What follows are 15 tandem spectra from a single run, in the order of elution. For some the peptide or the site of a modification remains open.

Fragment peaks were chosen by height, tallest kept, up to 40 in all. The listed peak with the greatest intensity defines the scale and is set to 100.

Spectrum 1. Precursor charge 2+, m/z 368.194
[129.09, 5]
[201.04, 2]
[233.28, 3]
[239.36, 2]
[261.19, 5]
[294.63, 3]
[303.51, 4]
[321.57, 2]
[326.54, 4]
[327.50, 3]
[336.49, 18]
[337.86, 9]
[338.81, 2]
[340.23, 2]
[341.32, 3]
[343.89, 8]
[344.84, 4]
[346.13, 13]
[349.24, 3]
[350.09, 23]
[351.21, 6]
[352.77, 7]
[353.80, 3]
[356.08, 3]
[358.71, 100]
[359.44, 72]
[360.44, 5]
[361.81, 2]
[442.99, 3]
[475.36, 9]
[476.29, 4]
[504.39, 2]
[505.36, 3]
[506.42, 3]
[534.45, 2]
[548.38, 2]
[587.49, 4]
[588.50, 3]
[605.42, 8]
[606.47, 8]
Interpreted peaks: none made
Ranking: no confident match

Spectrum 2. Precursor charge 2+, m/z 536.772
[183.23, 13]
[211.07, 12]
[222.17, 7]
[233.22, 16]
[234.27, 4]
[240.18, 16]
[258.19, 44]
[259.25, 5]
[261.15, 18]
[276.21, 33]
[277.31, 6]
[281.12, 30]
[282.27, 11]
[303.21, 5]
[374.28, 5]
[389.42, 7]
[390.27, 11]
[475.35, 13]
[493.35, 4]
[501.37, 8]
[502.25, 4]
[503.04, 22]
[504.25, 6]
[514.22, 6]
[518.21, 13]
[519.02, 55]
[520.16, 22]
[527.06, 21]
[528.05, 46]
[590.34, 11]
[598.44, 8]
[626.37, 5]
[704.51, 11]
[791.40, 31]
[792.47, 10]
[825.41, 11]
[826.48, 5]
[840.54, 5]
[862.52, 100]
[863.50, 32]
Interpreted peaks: none made
Ranking: none found

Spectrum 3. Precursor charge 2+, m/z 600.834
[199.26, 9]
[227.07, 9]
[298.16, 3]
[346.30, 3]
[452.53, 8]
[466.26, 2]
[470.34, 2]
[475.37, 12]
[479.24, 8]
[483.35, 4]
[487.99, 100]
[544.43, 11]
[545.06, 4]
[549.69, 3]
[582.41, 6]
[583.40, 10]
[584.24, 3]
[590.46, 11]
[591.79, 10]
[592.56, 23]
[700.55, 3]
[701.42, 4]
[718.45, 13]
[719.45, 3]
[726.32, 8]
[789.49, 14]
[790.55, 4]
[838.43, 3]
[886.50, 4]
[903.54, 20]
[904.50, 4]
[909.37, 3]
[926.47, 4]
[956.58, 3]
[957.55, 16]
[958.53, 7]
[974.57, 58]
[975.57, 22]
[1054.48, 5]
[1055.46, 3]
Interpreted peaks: [(346.30, "y3 +AKK"), (475.37, "y4 +E"), (590.46, "y5 +D"), (718.45, "y6 +Q"), (789.49, "y7 +A"), (903.54, "y8 +N"), (452.53, "y8++"), (974.57, "y9 +A"), (487.99, "y9++"), (544.43, "y10++ +I"), (227.07, "b2 +LI"), (298.16, "b3 +A"), (483.35, "b5 +NA"), (726.32, "b7 +QD"), (926.47, "b9 +EA"), (1054.48, "b10 +K"), (700.55, "y6-H2O"), (701.42, "y6-NH3"), (886.50, "y8-NH3"), (956.58, "y9-H2O"), (957.55, "y9-NH3"), (466.26, "b5-NH3"), (838.43, "b8-NH3"), (199.26, "a2"), (583.40, "a6"), (591.79, "prec-H2O++"), (719.45, "y6 isotope"), (790.55, "y7 isotope"), (904.50, "y8 isotope"), (958.53, "y9-NH3 isotope"), (975.57, "y9 isotope"), (1055.46, "b10 isotope")]
Ranking:
- LIANAQDEAKK (99%)
Mods: none; Calculated monoisotopic mass: 1199.6510 Da; Cleavages seen: 10 of 10

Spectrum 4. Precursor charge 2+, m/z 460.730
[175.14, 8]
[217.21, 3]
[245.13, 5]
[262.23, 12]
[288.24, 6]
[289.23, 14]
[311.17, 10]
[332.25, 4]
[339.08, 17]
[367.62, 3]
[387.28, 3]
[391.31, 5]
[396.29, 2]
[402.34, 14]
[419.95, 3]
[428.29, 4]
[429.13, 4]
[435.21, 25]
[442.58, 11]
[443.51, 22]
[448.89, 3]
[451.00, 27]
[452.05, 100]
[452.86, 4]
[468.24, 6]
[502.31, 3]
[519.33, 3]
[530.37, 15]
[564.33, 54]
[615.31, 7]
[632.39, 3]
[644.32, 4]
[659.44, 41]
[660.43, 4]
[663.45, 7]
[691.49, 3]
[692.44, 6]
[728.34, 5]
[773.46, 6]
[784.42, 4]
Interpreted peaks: [(175.14, "y1 +R"), (289.23, "y2 +N"), (402.34, "y3 +L"), (530.37, "y4 +Q"), (659.44, "y5 +E"), (773.46, "y6 +N"), (387.28, "y6++"), (262.23, "b2 +FN"), (391.31, "b3 +E"), (519.33, "b4 +Q"), (632.39, "b5 +L"), (245.13, "b2-NH3"), (502.31, "b4-NH3"), (615.31, "b5-NH3"), (728.34, "b6-H2O"), (452.05, "prec-H2O++"), (660.43, "y5 isotope")]
Ranking:
- FNEQLNR (95%)
Mods: none; Calculated monoisotopic mass: 919.4512 Da; Cleavages seen: 6 of 6

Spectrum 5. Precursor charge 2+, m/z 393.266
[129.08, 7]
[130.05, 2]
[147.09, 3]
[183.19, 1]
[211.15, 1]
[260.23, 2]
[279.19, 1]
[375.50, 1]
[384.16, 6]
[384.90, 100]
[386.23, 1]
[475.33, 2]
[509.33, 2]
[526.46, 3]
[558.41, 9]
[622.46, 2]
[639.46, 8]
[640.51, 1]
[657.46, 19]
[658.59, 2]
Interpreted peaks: [(147.09, "y1 +K"), (260.23, "y2 +L"), (558.41, "y5 +NAI"), (657.46, "y6 +V"), (526.46, "b5"), (639.46, "b6 +L"), (129.08, "y1-H2O"), (211.15, "b2-NH3"), (509.33, "b5-NH3"), (622.46, "b6-NH3"), (384.16, "prec-H2O++"), (658.59, "y6 isotope")]
Ranking:
- KVNAILK (85%)
Mods: none; Calculated monoisotopic mass: 784.5171 Da; Cleavages seen: 4 of 6; Organism: Bacteroides thetaiotaomicron

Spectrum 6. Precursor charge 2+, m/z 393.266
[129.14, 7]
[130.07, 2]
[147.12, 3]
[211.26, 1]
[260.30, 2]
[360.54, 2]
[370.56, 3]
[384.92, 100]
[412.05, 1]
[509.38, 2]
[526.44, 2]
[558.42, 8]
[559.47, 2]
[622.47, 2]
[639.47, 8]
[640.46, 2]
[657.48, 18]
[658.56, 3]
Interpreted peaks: [(147.12, "y1 +K"), (260.30, "y2 +L"), (558.42, "y5 +NAI"), (657.48, "y6 +V"), (526.44, "b5"), (639.47, "b6 +L"), (129.14, "y1-H2O"), (509.38, "b5-NH3"), (622.47, "b6-NH3"), (559.47, "y5 isotope"), (658.56, "y6 isotope")]
Ranking:
- KVNAILK (90%)
Mods: none; Calculated monoisotopic mass: 784.5171 Da; Cleavages seen: 4 of 6; Organism: Bacteroides thetaiotaomicron

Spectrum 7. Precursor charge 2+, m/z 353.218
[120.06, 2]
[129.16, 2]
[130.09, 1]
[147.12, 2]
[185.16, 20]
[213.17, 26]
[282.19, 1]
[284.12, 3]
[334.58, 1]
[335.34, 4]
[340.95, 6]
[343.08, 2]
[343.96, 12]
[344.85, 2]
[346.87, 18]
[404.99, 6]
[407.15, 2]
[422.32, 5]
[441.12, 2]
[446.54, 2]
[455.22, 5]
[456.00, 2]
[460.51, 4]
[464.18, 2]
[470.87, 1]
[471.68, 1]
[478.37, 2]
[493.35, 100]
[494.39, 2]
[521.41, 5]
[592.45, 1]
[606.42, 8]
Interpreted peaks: [(147.12, "y1 +K"), (422.32, "y4 +AGF"), (493.35, "y5 +A"), (606.42, "y6 +L"), (213.17, "b2 +VL"), (284.12, "b3 +A"), (129.16, "y1-H2O"), (185.16, "a2"), (343.96, "prec-H2O++"), (494.39, "y5 isotope")]
Ranking:
- VLAAGFK (70%)

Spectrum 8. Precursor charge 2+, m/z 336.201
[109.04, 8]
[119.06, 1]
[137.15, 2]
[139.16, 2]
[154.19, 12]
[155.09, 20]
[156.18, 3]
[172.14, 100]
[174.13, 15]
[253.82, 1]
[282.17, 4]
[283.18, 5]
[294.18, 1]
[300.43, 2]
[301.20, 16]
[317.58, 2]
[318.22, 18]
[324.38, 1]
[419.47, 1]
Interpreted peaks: none made
Ranking: no reliable match

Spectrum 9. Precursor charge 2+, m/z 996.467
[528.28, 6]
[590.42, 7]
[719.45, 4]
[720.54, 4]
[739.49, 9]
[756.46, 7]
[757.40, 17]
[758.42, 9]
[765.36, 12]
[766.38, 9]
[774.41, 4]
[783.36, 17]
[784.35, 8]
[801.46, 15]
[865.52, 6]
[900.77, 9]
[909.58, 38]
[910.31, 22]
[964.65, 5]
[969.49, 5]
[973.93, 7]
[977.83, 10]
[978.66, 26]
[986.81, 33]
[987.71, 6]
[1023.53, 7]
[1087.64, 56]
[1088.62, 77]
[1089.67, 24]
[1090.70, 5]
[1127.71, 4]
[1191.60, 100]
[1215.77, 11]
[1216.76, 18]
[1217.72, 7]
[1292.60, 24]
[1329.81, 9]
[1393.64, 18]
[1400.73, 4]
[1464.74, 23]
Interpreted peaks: [(865.52, "y8"), (1023.53, "y10 +SA"), (1191.60, "y12 +PA"), (1292.60, "y13 +T"), (1393.64, "y14 +T"), (1464.74, "y15 +A"), (528.28, "b5"), (801.46, "b8 +ATT"), (969.49, "b10 +PA"), (1127.71, "b12 +SA"), (783.36, "b8-H2O")]
Ranking:
- ADNQVATTPASANAELSGM[Oxidation]K (90%)
Mods: oxidation on M19; Calculated monoisotopic mass: 1990.9266 Da; Cleavages seen: 6 of 19

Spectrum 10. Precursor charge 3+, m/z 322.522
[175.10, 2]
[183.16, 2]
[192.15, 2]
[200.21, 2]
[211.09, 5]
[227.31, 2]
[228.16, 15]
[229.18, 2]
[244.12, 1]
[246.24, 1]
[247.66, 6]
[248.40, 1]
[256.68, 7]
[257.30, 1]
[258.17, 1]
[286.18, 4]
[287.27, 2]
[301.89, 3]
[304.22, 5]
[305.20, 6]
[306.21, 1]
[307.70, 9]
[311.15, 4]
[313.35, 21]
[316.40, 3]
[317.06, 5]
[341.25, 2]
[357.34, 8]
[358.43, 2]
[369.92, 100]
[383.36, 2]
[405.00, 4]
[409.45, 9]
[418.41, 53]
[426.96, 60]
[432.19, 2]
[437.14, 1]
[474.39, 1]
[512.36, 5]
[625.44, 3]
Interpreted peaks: [(383.36, "y3 +HAR"), (512.36, "y4 +E"), (256.68, "y4++"), (625.44, "y5 +L"), (369.92, "y6++ +L"), (426.96, "y7++ +N"), (341.25, "b3 +LNL"), (211.09, "b2-NH3"), (313.35, "y5++ or a3")]
Ranking:
- LNLLEHAR (99%)
Mods: none; Calculated monoisotopic mass: 964.5454 Da; Cleavages seen: 5 of 7

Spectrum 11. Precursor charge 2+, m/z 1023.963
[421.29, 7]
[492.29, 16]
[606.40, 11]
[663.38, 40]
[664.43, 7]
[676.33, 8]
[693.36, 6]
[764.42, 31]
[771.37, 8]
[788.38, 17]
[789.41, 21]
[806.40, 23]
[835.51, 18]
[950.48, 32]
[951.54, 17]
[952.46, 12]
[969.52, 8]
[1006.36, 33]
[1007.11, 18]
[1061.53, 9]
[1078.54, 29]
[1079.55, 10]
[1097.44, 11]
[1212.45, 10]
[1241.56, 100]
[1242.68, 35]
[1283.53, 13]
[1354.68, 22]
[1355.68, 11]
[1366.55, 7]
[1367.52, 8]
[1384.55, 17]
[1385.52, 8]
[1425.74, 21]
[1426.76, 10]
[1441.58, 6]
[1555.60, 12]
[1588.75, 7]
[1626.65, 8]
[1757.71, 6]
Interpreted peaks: [(421.29, "y3 +MDR"), (492.29, "y4 +A"), (606.40, "y5 +N"), (663.38, "y6 +G"), (764.42, "y7 +T"), (835.51, "y8 +A"), (950.48, "y9 +D"), (1078.54, "y10 +Q"), (1241.56, "y11 +Y"), (1354.68, "y12 +I"), (1425.74, "y13 +A"), (1588.75, "y14 +Y"), (693.36, "b7"), (806.40, "b8 +I"), (969.52, "b9 +Y"), (1283.53, "b12 +QDA"), (1441.58, "b14 +TG"), (1757.71, "b17 +NAM"), (1061.53, "y10-NH3"), (676.33, "b7-NH3"), (788.38, "b8-H2O"), (789.41, "b8-NH3"), (664.43, "y6 isotope"), (1242.68, "y11 isotope"), (1355.68, "y12 isotope"), (1426.76, "y13 isotope")]
Ranking:
- GLNSSYAIYQDATGNAMDR (99%)
Mods: none; Calculated monoisotopic mass: 2045.9113 Da; Cleavages seen: 13 of 18; Organism: Bacteroides thetaiotaomicron

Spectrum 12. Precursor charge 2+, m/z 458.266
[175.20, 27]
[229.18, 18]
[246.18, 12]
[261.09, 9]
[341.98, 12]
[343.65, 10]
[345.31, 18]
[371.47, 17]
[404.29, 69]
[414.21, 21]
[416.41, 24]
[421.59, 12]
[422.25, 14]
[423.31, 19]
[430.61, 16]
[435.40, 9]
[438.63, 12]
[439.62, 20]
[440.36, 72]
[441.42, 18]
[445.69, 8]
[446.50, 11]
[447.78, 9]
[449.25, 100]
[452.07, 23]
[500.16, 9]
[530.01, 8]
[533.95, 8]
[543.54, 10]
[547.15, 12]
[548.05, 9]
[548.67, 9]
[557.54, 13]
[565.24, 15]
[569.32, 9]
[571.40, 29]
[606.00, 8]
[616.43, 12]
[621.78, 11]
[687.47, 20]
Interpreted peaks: [(175.20, "y1 +R"), (345.31, "y3 +GI"), (416.41, "y4 +A"), (616.43, "y6 +SL"), (687.47, "y7 +A"), (229.18, "b2 +DL"), (571.40, "b6"), (449.25, "prec-H2O++")]
Ranking:
- DLASLAGIR (70%)

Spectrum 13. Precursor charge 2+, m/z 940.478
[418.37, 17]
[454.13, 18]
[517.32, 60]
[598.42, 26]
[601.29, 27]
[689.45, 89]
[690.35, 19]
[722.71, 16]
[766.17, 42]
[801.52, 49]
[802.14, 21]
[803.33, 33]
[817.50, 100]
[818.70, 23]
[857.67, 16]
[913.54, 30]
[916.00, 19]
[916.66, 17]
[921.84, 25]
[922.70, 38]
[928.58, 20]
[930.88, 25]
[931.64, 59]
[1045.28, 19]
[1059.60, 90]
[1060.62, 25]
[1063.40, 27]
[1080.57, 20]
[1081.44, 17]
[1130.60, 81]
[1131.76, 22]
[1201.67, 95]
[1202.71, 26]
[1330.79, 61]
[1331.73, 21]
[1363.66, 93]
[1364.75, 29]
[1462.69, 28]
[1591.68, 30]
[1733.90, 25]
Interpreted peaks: [(418.37, "y4"), (517.32, "y5 +V"), (689.45, "y7 +GD"), (817.50, "y8 +K"), (1059.60, "y10 +LE"), (1130.60, "y11 +A"), (1201.67, "y12 +A"), (601.29, "y12++"), (1330.79, "y13 +E"), (722.71, "y14++ +I"), (766.17, "y15++ +S"), (801.52, "y16++ +A"), (1063.40, "b10"), (1363.66, "b13 +KGD"), (1462.69, "b14 +V"), (1591.68, "b15 +E"), (1733.90, "b17 +AA"), (928.58, "y9-H2O"), (803.33, "b8-H2O"), (931.64, "prec-H2O++"), (690.35, "y7 isotope"), (1060.62, "y10 isotope"), (1131.76, "y11 isotope"), (1202.71, "y12 isotope"), (1331.73, "y13 isotope"), (1364.75, "b13 isotope")]
Ranking:
- FMASIEAALEKGDVEAAK (99%)
Mods: none; Calculated monoisotopic mass: 1878.9397 Da; Cleavages seen: 13 of 17

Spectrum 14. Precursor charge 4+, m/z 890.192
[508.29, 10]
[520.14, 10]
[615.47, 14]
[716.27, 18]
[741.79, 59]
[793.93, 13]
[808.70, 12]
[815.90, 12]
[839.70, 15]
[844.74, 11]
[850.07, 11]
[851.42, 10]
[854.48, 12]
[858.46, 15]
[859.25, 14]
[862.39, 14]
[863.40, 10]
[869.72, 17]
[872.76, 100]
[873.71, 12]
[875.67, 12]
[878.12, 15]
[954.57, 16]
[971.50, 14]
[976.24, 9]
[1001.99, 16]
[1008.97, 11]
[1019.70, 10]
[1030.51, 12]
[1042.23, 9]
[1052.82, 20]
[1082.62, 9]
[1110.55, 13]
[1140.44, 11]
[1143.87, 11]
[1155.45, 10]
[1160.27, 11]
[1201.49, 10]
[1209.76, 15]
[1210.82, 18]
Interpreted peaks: none made
Ranking: unidentified

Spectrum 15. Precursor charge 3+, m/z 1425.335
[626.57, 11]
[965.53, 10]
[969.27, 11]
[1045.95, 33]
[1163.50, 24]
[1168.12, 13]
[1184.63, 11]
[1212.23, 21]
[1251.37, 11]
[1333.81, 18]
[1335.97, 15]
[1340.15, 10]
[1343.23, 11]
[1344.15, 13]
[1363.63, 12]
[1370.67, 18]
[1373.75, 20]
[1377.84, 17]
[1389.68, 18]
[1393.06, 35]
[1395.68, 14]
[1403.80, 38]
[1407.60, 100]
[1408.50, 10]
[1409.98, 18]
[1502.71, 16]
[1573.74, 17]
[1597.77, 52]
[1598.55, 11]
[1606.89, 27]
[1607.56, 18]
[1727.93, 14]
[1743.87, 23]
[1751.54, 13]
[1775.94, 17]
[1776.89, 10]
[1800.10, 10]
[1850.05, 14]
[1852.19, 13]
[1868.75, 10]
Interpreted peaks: [(1850.05, "y17"), (969.27, "y18++ +S"), (1212.23, "y23++"), (1343.23, "y25++ +YV"), (1606.89, "y30++"), (1163.50, "b10"), (1373.75, "b12 +PL"), (1502.71, "b13 +E"), (1335.97, "b24++"), (1377.84, "y26-H2O++"), (1597.77, "y30-H2O++"), (1727.93, "b31-H2O++")]
Ranking:
- FELNDDNTITPLESYVAGWGDSMDQMTNTLLDPATGTLK (60%)

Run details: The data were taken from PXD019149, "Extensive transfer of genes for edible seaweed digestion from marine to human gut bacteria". Sample origin: Bacteroides thetaiotaomicron. Bacteroides thetaiotaomicron strain 3731 was grown on seaweed-derived carrageenan or galactose as the sole carbon source, in triplicate. Soluble, secreted and membrane proteomes were enriched and analysed by LC-MS/MS to find proteins used in seaweed polysaccharide degradation. Sample details: strain: 3731. Enzymatic digestion was performed using trypsin. Instrument: LTQ Orbitrap Classic (fragmentation by CID). The fragment scans are low resolution (about ±0.5 m/z).